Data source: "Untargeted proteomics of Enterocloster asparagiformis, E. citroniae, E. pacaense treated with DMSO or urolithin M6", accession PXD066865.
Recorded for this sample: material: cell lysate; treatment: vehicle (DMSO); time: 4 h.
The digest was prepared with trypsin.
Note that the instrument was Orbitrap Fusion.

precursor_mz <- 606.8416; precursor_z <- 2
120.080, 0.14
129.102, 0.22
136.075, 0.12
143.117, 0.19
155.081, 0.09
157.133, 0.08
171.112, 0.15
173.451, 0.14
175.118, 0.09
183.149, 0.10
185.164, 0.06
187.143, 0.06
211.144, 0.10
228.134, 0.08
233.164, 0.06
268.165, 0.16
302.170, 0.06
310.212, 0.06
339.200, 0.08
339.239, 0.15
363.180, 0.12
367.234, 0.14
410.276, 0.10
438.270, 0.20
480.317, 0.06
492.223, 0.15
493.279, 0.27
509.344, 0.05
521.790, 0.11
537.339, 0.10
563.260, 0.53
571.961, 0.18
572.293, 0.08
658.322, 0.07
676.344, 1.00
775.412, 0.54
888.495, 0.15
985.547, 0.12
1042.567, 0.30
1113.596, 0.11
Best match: VAGPLVIAEGMR, probability 0.99
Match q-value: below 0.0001
Order not shown by the fragments: G10-M11
Annotated peaks: 143.12 a2; 155.08 internal-GP; 171.11 b2; 175.12 y1; 183.15 internal-PL-28; 211.14 internal-PL; 228.13 b3; 268.17 internal-GPL; 310.21 internal-PLV; 339.20 internal-AGPL; 363.18 y3; 367.23 internal-GPLV; 410.28 a5; 438.27 b5; 492.22 y4; 493.28 y9^2; 509.34 a6; 521.79 y10^2; 537.34 b6; 563.26 y5; 676.34 y6; 775.41 y7; 888.50 y8; 985.55 y9; 1042.57 y10; 1113.60 y11